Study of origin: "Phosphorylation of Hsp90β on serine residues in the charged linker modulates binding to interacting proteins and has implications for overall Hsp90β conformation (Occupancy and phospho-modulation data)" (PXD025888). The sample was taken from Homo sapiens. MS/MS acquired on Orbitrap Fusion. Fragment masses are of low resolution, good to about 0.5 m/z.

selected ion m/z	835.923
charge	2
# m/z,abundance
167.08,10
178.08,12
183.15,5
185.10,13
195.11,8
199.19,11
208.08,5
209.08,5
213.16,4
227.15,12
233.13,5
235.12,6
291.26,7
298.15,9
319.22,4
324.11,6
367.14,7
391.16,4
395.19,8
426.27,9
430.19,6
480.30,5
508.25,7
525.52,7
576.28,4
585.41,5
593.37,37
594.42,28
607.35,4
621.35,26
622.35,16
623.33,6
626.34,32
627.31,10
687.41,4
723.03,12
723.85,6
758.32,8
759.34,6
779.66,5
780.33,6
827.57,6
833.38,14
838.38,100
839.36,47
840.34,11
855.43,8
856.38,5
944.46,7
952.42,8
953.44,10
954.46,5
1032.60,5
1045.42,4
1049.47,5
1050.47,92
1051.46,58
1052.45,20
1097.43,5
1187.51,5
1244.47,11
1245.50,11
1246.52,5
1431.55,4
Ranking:
  LLAEGHPDPDAELQR[Label:13C(6)15N(4)] (prob. 99%)
Monoisotopic mass: 1669.8299 Da
Matched intensity: 64%
Precursor neutral mass: 1669.831 Da
Explained peaks: y(1)-18 167.08 | y(1) 185.10 | a(2) 199.19 | b(2) 227.15 | b(3) 298.15 | y(3) 426.27 | a(6) 593.37 | b(6) 621.35 | y(5) 626.34 | y(5) 13C 627.31 | y(12)(2+) 687.41 | y(13)(2+) 723.03 | b(8) 833.38 | y(7) 838.38 | y(7) 13C 839.36 | y(8) 953.44 | y(8) 13C 954.46 | y(9)-18 1032.60 | b(10) 1045.42 | y(9) 1050.47 | y(9) 13C 1051.46 | y(10) 1187.51 | y(11) 1244.47